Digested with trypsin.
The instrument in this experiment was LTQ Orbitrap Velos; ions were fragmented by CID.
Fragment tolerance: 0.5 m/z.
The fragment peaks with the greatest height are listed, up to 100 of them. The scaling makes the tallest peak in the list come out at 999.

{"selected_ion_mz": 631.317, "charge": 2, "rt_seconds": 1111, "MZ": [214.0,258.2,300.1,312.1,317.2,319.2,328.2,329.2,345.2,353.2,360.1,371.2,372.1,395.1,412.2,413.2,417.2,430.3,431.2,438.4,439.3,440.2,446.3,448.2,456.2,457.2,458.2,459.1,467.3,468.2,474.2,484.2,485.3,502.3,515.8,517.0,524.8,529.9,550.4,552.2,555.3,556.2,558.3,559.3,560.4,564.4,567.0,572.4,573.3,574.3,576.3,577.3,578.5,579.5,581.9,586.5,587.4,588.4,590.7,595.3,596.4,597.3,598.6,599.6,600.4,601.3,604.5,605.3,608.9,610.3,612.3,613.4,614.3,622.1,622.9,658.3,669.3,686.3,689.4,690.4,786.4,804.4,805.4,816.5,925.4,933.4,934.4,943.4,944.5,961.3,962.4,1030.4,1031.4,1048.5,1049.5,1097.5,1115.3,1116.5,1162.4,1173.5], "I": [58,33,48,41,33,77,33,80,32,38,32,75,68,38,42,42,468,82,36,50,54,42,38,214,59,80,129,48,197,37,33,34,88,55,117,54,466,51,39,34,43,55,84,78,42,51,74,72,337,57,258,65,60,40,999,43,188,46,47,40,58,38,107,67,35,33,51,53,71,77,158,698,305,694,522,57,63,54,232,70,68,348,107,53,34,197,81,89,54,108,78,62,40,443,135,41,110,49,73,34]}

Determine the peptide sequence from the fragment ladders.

The neutral mass calculated from the precursor m/z 631.317 and charge 2+ is 1260.619 Da.

y fragments, read from the C-terminus, starting with one water and one proton (19.018):
y? 319.2: +300.2 = possibly H + Y, or N + W
y? 448.2: +129.0 = E
y? 576.3: +128.1 = K/Q
y? 689.4: +113.1 = L/I
y? 804.4: +115.0 = D
y? 933.4: +129.0 = E
y? 1048.5: +115.1 = D
y? 1162.4: +113.9 = N
The whole peptide (MH+) lies 99.2 above the last y ion, matching V

The b ions, taken from the N-terminus, build up from a proton (1.007):
b2 214.0: +213.0 = possibly G + R, or N + V
b3 329.2: +115.2 = D
b4 458.2: +129.0 = E
b6 686.3: +228.1 = possibly D + L/I, or E + V, or M + P, or N + N
b8 943.4: +257.1 = possibly A + W, or E + K/Q, or R + T
b10 1115.3: +171.9 = possibly A + T, or D + G
Remaining mass between the last b ion and MH+ - H2O: 128.3 = K/Q

Partial sequence: VNDEDL(K/Q)E<gap 171.9>(K/Q). L = Leu or Ile.

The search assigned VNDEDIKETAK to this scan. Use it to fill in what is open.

171.9 = TA (calculated 172.085)
Calculated mass 1260.620 Da; observed 1260.619 Da.

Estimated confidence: firm
Peak identities: 214.0 b2 | 312.1 b3-17 | 319.2 y3 | 329.2 b3 | 430.3 y4-18 or a4 | 448.2 y4 | 458.2 b4 | 459.1 b4 iso1 | 467.3 y8^2 | 515.8 y9-18^2 | 524.8 y9^2 | 556.2 b5-17 | 558.3 y5-18 or b10^2 | 576.3 y5 | 577.3 y5 iso1 | 581.9 y10^2 | 622.1 precursor-18^2 | 669.3 b6-17 | 686.3 b6 | 689.4 y6 | 690.4 y6 iso1 | 804.4 y7 | 805.4 y7 iso1 | 925.4 b8-18 | 933.4 y8 | 934.4 y8 iso1 | 943.4 b8 | 944.5 b8 iso1 | 1048.5 y9 | 1049.5 y9 iso1 | 1097.5 b10-18 | 1115.3 b10 | 1116.5 b10 iso1 | 1162.4 y10